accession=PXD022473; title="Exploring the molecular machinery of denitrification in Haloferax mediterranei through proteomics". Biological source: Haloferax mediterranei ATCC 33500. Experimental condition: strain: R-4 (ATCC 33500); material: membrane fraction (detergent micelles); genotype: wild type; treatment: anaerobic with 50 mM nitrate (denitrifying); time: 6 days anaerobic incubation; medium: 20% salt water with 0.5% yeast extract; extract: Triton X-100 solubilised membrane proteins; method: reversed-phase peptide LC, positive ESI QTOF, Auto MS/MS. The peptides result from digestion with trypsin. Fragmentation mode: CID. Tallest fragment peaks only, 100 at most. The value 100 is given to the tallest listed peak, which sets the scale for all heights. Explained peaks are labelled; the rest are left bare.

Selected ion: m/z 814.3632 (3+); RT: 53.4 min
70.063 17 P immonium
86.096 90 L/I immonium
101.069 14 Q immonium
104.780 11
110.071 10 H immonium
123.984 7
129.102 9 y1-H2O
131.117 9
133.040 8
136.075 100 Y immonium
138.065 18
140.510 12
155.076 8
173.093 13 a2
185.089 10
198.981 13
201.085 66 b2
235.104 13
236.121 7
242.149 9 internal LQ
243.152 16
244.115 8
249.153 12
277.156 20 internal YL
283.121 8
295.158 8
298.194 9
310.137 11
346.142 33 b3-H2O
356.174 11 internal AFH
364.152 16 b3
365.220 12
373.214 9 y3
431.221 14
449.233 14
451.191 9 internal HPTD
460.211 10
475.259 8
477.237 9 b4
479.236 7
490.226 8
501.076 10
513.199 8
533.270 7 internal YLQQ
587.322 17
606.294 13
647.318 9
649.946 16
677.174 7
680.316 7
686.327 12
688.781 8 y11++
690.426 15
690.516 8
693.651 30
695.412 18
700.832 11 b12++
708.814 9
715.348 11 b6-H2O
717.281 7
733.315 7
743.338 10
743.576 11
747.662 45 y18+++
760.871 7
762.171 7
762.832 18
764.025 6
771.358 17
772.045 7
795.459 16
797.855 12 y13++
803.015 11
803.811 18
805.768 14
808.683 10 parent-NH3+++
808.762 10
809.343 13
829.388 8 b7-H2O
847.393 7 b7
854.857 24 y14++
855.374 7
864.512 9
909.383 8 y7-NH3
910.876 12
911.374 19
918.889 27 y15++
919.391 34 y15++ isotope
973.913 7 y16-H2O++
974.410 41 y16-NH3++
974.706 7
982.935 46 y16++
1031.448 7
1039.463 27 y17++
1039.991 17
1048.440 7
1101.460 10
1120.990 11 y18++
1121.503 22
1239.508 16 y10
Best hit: EAYLQQNAFHPTDTYC(cam)EPEK (0.99)
Chemical formula: C107H153N27O37S; Monoisotopic mass: 2440.0641 Da; Mass error: +1.5 ppm; Explained intensity: 52%; Source protein: A-type ATP synthase subunit A (atpA, I3R1D1); Precursor neutral mass: 2440.068 Da; Residues the ladder does not order: E1-A2, A8-F9, P11-T12, D13-E17, P18-K20